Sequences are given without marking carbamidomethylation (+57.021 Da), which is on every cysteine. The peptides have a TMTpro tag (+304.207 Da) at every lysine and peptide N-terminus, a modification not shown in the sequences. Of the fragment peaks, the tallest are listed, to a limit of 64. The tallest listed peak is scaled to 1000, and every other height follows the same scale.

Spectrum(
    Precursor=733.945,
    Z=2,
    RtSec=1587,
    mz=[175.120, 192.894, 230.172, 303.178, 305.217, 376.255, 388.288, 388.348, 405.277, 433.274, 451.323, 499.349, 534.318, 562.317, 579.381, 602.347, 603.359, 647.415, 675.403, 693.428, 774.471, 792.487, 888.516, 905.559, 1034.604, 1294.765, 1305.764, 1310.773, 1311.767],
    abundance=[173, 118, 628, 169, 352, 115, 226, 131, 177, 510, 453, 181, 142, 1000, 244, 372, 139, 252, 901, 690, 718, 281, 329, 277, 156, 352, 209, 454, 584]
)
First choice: QELVNQK
Reliability: 99%
Other possibilities: n/a
Elemental formula: C52[13C]14H113N13[15N]4O19; Intensity explained: 59%; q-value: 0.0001; Protein match: Phosphatidylinositol transfer protein alpha isoform (Pitpna, P53810); Location: 180-186; Protein's organism: Mus musculus; Order taken from the database: none
Fragment annotation: b2 562.32, b3 675.40, b4 774.47, y3 693.43, b1 433.27, y1 451.32, whole tag 305.22, b5 888.52, y4 792.49, a3 647.42, y2 579.38, a1 405.28, a2 534.32

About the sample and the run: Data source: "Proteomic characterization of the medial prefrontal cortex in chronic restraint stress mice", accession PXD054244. Source organism: Mus musculus. Experimental condition: material: medial prefrontal cortex. Digested with trypsin. Data acquired on Orbitrap Fusion Lumos.